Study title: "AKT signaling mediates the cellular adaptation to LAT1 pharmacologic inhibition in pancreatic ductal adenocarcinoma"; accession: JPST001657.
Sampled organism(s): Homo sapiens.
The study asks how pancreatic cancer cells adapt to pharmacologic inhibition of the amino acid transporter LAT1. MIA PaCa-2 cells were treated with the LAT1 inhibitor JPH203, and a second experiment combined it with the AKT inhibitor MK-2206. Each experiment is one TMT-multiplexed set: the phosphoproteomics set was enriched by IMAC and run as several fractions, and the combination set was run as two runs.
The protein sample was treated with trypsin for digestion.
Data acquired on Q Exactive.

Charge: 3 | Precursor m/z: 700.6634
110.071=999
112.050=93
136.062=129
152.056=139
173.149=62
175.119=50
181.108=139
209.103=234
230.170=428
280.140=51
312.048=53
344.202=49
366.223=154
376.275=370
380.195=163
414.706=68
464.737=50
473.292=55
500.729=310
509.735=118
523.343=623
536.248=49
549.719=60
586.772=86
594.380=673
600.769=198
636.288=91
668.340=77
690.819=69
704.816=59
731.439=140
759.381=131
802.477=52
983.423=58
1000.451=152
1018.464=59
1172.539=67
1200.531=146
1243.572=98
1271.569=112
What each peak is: H immonium at 110.07, y3 at 594.38, y2 at 523.34, whole tag at 230.17, y1 at 376.28, b7-H3PO4++ at 500.73, AH internal at 209.10, b9-H3PO4++ at 600.77, b4++ at 380.20, y4++ at 366.22, b7-H3PO4 at 1000.45, b9-H3PO4 at 1200.53, y4 at 731.44, AH-CO internal at 181.11, b4 at 759.38, b10-H3PO4 at 1271.57, b10-H3PO4++ at 636.29, b5-H3PO4++ at 414.71, b7++ at 549.72, b11-H3PO4++ at 704.82, y5 at 802.48, AHA internal at 280.14, b8-H3PO4++ at 536.25
Best match: (tmt)-EREDS(ph)GDAEAHAFK(tmt) (confidence 99%)
PTMs: a TMT 6/10/11-plex tag on the N-terminus, phosphorylation on S5 and a TMT 6/10/11-plex tag on K14
Calculated mass: 2098.9727 Da
Precursor mass error: -2.0 ppm
Share of listed intensity explained: 80%
Protein: Bromodomain-containing protein 7 (BRD7, Q9NPI1)
Location: 275-288
Protein's organism: Homo sapiens